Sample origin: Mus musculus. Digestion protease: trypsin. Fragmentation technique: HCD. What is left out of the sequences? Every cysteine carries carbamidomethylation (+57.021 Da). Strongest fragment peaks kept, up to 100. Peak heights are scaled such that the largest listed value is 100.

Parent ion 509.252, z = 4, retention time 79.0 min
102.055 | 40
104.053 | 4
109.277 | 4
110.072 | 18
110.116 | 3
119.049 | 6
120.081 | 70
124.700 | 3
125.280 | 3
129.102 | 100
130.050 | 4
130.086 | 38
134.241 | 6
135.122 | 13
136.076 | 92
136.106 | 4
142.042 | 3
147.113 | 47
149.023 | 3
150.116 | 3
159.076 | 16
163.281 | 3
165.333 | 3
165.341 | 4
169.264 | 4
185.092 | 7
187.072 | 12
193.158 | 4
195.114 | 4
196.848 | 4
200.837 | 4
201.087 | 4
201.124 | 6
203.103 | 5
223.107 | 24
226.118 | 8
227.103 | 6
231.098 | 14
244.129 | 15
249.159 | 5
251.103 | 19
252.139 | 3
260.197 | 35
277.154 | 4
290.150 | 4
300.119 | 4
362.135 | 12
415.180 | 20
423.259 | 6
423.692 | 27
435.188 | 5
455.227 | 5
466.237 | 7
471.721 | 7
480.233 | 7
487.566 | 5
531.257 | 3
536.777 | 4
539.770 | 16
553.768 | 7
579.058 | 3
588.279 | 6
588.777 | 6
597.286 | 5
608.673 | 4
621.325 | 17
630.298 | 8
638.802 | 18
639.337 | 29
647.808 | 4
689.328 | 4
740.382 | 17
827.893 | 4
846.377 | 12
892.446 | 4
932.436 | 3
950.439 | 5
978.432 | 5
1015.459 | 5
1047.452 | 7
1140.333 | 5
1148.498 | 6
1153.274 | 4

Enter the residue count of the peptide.
The peptide has 17 residues.

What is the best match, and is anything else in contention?
KDAEMDRIFSTTESYLK
Confidence: almost certain, 99%
Runners-up: nothing close

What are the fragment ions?
102.055 immonium E
104.053 immonium M
120.081 immonium F
129.102 y1-H2O
130.086 y1-NH3
136.076 immonium Y
147.113 y1
159.076 DA-CO internal
185.092 TT-H2O internal
187.072 DA internal
201.087 AE internal
203.103 TT internal
223.107 SY-CO internal
226.118 b2-H2O
227.103 b2-NH3
231.098 TE internal
244.129 b2
249.159 YL-CO internal
251.103 SY internal
260.197 y2
277.154 YL internal
415.180 b7-NH3^2
423.259 y3
423.692 b7^2
471.721 b8-NH3^2
480.233 b8^2
553.768 b9^2
588.279 b10-H2O^2
588.777 b10-NH3^2
597.286 b10^2
621.325 y5-H2O
638.802 b11-H2O^2
639.337 y5
647.808 b11^2
689.328 b12-H2O^2
740.382 y6
846.377 b7

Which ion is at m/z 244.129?
m/z 244.129, ion b2, the first 2 residues (KD), charge 1+.

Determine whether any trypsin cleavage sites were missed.
Missed cleavages: 2; C-terminal to K1 and R7.

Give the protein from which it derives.
Nuclear cap-binding protein subunit 1 (Ncbp1, Q3UYV9), residues 188 to 204.